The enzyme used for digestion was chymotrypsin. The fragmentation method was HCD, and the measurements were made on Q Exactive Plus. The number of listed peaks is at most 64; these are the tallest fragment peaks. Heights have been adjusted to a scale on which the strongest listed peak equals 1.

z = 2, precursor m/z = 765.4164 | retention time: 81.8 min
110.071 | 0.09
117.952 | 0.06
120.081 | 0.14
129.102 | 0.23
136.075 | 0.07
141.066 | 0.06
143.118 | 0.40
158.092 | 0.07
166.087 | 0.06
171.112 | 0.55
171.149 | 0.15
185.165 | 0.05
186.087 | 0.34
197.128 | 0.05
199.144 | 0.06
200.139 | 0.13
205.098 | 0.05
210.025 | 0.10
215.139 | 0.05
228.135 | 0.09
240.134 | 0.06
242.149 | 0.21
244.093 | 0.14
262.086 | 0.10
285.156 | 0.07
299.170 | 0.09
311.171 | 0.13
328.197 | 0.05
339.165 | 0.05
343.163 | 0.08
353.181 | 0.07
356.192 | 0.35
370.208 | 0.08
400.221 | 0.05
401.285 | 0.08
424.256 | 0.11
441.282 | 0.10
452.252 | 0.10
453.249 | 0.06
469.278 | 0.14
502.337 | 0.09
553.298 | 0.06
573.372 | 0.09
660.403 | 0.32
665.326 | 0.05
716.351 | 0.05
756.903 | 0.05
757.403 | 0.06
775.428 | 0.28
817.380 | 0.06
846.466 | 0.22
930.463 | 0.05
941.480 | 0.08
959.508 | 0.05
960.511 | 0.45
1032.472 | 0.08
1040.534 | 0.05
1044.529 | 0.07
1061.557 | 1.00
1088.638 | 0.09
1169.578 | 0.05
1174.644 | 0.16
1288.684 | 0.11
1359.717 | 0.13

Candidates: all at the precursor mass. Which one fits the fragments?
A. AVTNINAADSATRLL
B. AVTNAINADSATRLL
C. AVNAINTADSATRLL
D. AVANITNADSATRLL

Choice D, AVANITNADSATRLL. Matched fragment ions of the b and y series: 8 for A, 9 for B, 13 for C and 15 for D.

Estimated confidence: 0.99
Assignments:
m/z 143.12: a2
m/z 158.09: int(AN-CO)
m/z 171.11: b2
m/z 186.09: int(AN)
m/z 197.13: int(IT-H2O)
m/z 200.14: int(NI-CO)
m/z 215.14: int(IT)
m/z 228.14: int(NI)
m/z 242.15: b3
m/z 285.16: int(VAN)
m/z 299.17: int(ANI)
m/z 328.20: a4
m/z 339.17: b4-NH3
m/z 356.19: b4
m/z 400.22: int(ANIT)
m/z 401.29: y3
m/z 441.28: a5
m/z 452.25: b5-NH3
m/z 469.28: b5
m/z 502.34: y4
m/z 553.30: b6-NH3
m/z 573.37: y5
m/z 660.40: y6
m/z 756.90: p-NH3++
m/z 757.40: p-NH3++ 13C
m/z 775.43: y7
m/z 846.47: y8
m/z 960.51: y9
m/z 1044.53: y10-NH3
m/z 1061.56: y10
m/z 1174.64: y11
m/z 1288.68: y12
m/z 1359.72: y13